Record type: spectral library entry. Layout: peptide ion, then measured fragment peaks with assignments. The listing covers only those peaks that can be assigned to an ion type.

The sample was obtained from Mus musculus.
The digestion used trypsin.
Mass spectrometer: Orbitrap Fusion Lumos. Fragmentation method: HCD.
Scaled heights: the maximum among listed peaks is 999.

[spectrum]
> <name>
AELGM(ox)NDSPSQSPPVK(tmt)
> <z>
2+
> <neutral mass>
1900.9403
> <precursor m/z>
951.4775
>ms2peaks
157.097 | 14 <int(SP-CO)>
173.092 | 13 <a2>
185.092 | 20 <int(SP)>
201.087 | 35 <b2>
205.064 | 34 <int(GM(ox))>
230.170 | 57 <tag ion>
262.086 | 17 <int(M(ox)N)>
295.140 | 16 <int(PSQ-H2O)>
313.150 | 20 <int(PSQ)>
317.109 | 11 <int(NDS)>
318.148 | 18 <int(LGM(ox))>
319.107 | 21 <int(GM(ox)N)>
371.193 | 16 <b4>
376.276 | 210 <y1>
377.112 | 19 <int(M(ox)ND)>
400.183 | 30 <int(SPSQ)>
432.191 | 16 <int(LGM(ox)N)>
434.134 | 31 <int(GM(ox)ND)>
454.230 | 16 <b5-CH4SO>
464.144 | 11 <int(M(ox)NDS)>
475.344 | 31 <y2>
518.227 | 16 <b5>
572.397 | 236 <y3>
651.439 | 14 <y4-H2O>
669.450 | 999 <y4>
738.471 | 17 <y5-H2O>
756.481 | 272 <y5>
866.528 | 10 <y6-H2O>
867.513 | 55 <y6-NH3>
884.540 | 42 <y6>
971.572 | 52 <y7>
1050.612 | 27 <y8-H2O>
1051.599 | 17 <y8-NH3>
1068.624 | 278 <y8>
1155.656 | 73 <y9>
1270.683 | 22 <y10>
1384.727 | 12 <y11>
ID confidence: 0.99

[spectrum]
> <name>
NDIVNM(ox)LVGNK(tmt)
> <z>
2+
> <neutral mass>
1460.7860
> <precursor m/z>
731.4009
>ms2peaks
202.082 | 70 <a2>
230.077 | 410 <b2>
230.170 | 710 <tag ion>
315.166 | 62 <a3>
325.151 | 52 <b3-H2O>
343.161 | 378 <b3>
361.154 | 74 <int(VNM(ox))>
375.170 | 81 <int(NM(ox)L)>
376.276 | 999 <y1>
442.230 | 53 <b4>
490.319 | 154 <y2>
547.340 | 901 <y3>
646.409 | 500 <y4>
759.493 | 284 <y5>
842.529 | 165 <y6-CH4SO>
956.572 | 319 <y7-CH4SO>
1020.571 | 70 <y7>
1055.640 | 131 <y8-CH4SO>
ID confidence: 0.99

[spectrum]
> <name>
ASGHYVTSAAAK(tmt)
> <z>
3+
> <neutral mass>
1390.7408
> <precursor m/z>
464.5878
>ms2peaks
136.076 | 63 <imm Y>
143.081 | 73 <int(AA)>
159.076 | 39 <b2>
167.093 | 50 <int(GH-CO)>
195.087 | 43 <int(GH)>
224.160 | 32 <y2^2>
230.170 | 198 <tag ion>
282.120 | 64 <int(SGH)>
301.130 | 44 <int(HY)>
325.162 | 172 <a4>
353.157 | 186 <b4>
358.151 | 61 <int(GHY)>
376.276 | 863 <y1>
445.183 | 68 <int(SGHY)>
447.313 | 999 <y2>
488.225 | 158 <a5>
516.221 | 201 <b5>
518.350 | 430 <y3>
587.295 | 92 <a6>
589.387 | 95 <y4>
615.289 | 102 <b6>
698.323 | 33 <b7-H2O>
785.356 | 107 <b8-H2O>
803.367 | 54 <b8>
856.395 | 85 <b9-H2O>
874.405 | 56 <b9>
ID confidence: 0.99

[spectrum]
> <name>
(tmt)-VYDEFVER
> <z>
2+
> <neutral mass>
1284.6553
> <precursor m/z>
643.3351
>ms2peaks
120.081 | 259 <imm F>
136.076 | 52 <imm Y>
157.108 | 26 <y1-H2O>
158.092 | 90 <y1-NH3>
175.119 | 660 <y1>
201.123 | 25 <int(VE-CO)>
229.118 | 38 <int(VE)>
230.170 | 659 <tag ion>
245.077 | 47 <int(DE)>
277.118 | 46 <int(EF)>
279.098 | 85 <int(YD)>
287.135 | 116 <y2-NH3>
301.244 | 255 <a1>
304.162 | 76 <y2>
329.239 | 263 <b1>
386.203 | 68 <y3-NH3>
392.145 | 58 <int(DEF)>
403.230 | 57 <y3>
408.140 | 134 <int(YDE)>
464.307 | 30 <a2>
491.213 | 29 <int(DEFV)>
492.302 | 129 <b2>
533.272 | 31 <y4-NH3>
550.298 | 244 <y4>
555.208 | 73 <int(YDEF)>
607.329 | 731 <b3>
634.329 | 26 <precursor-H2O^2>
661.330 | 82 <y5-H2O>
662.315 | 26 <y5-NH3>
679.341 | 729 <y5>
708.376 | 165 <a4>
736.371 | 999 <b4>
777.341 | 37 <y6-NH3>
794.367 | 119 <y6>
855.444 | 295 <a5>
883.439 | 856 <b5>
940.402 | 27 <y7-NH3>
954.512 | 85 <a6>
957.430 | 438 <y7>
982.507 | 221 <b6>
1083.554 | 32 <a7>
1111.543 | 102 <b7>
ID confidence: 0.99